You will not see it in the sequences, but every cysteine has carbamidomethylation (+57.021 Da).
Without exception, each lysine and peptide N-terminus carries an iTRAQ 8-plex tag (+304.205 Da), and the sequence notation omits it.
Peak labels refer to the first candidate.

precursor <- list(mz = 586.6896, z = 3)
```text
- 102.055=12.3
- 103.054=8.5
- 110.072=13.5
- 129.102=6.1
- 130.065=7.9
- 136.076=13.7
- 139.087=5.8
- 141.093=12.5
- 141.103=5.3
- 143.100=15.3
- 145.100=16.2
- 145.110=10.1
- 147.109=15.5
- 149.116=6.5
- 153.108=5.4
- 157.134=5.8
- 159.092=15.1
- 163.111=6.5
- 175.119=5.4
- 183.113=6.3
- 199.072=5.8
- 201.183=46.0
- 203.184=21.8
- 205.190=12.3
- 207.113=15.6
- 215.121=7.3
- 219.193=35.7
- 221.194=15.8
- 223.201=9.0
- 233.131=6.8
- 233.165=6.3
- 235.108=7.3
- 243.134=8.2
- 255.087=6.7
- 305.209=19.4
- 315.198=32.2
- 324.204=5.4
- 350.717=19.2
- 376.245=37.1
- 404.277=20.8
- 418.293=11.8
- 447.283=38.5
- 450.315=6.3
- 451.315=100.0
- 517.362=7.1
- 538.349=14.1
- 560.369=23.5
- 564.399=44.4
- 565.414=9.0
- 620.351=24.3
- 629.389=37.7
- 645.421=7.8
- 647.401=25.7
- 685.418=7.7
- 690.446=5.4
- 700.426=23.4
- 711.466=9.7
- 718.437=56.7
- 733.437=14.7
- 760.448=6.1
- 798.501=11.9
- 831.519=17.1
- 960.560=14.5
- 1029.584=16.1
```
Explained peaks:
  451.315 y1 +K
  564.399 y2 +L
  711.466 y3 +F
  798.501 y4 +S
  376.245 b1 +A
  447.283 b2 +A
  560.369 b3 +L
  647.401 b4 +S
  718.437 b5 +A
  831.519 b6 +L
  960.560 b7 +E
  629.389 b4-H2O
  700.426 b5-H2O
  1029.584 b8-H2O
  690.446 a5
  207.113 internal-SF-CO
  235.108 internal-SF
  243.134 internal-LE
  102.055 imm(E)
  305.209 intact tag
Match: AALSALESFLK - high
Modified residues: only the fixed ones
Molecular formula: C67[13C]14H136N18[15N]2O22
Error: -4.5 ppm
Backbone bonds with an ion: 10 of 10
Protein's organism: Homo sapiens
Order taken from the database: none

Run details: Material from Homo sapiens was analysed. Sample conditions: material: uterosacral ligament connective tissue. For digestion, trypsin was used. The experiment used Q Exactive as its mass spectrometer.